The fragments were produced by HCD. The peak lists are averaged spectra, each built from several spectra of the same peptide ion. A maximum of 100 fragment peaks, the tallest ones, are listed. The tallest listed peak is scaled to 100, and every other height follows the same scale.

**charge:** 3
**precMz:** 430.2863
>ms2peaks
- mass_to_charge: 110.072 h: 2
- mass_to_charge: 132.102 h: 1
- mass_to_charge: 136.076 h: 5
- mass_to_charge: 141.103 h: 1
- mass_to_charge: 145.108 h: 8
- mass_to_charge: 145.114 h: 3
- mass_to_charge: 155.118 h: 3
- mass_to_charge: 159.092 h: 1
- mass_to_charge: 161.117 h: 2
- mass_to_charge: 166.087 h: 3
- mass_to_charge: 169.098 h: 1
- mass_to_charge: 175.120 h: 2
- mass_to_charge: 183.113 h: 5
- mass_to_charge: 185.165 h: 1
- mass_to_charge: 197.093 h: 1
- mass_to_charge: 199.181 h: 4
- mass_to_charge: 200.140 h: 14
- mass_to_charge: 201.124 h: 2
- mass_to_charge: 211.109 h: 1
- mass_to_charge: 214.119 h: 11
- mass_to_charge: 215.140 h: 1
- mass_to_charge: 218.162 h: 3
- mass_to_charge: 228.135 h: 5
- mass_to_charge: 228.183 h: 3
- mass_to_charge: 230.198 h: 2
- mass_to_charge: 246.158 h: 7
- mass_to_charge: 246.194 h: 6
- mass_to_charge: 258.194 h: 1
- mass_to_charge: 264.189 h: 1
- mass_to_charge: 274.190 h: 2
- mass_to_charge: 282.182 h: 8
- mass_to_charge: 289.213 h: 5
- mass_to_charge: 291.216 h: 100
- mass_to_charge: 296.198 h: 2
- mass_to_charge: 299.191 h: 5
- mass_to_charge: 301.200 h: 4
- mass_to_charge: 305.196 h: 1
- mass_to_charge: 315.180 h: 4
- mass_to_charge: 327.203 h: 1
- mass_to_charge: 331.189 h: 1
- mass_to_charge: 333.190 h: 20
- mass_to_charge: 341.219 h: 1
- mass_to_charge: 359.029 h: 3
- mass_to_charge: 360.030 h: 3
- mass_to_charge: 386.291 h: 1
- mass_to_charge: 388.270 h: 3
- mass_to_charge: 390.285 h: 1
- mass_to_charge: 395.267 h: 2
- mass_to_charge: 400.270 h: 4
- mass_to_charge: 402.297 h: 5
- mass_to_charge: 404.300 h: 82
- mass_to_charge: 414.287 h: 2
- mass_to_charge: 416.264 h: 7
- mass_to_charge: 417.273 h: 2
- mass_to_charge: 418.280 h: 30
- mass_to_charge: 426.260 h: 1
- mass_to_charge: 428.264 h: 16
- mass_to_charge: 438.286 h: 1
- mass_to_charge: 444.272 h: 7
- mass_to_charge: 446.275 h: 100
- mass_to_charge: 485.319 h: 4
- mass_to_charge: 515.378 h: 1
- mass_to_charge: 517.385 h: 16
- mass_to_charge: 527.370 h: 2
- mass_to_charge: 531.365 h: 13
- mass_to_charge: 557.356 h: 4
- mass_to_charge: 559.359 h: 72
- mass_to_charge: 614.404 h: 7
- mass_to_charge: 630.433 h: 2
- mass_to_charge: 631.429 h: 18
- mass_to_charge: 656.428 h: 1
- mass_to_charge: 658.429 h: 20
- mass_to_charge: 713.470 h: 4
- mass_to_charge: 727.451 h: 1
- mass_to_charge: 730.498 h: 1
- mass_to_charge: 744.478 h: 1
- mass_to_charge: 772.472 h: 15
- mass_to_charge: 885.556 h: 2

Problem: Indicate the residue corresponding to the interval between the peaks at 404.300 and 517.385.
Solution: Between the peaks lies a gap of 113.085, matching leucine or isoleucine (L/I), for which the residue mass is 113.084.

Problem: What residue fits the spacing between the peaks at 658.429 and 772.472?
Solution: Here the gap is 114.043, a match for asparagine (N) with its residue mass of 114.043.

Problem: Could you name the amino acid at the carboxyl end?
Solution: Lysine, symbol K.

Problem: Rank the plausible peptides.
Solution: [+144.1021]-TSLIVNLLK[+144.1021]
Confidence: 0.99

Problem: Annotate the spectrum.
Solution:
whole tag 145.108
int(SL-18) 183.113
int(NL-28) 200.140
int(SL) 201.124
int(VN) 214.119
a1 218.162
int(NL) 228.135
b1 246.158
y1-17 274.190
y1 291.216
a2 305.196
b2-18 315.180
int(IVN) 327.203
b2 333.190
int(NLL) 341.219
y2-18 386.291
y2 404.300
a3 418.280
b3-18 428.264
b3 446.275
y3 517.385
a4 531.365
b4 559.359
y4-17 614.404
a5 630.433
y4 631.429
b5 658.429
y5-17 713.470
y5 730.498
a6 744.478
b6 772.472
b7 885.556

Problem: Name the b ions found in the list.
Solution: b1, b2, b3, b4, b5, b6 and b7.

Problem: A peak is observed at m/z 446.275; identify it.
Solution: That peak, m/z 446.275, is b3: the first 3 residues (TSL), charge 1+.

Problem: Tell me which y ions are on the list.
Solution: y1, y2, y3, y4 and y5.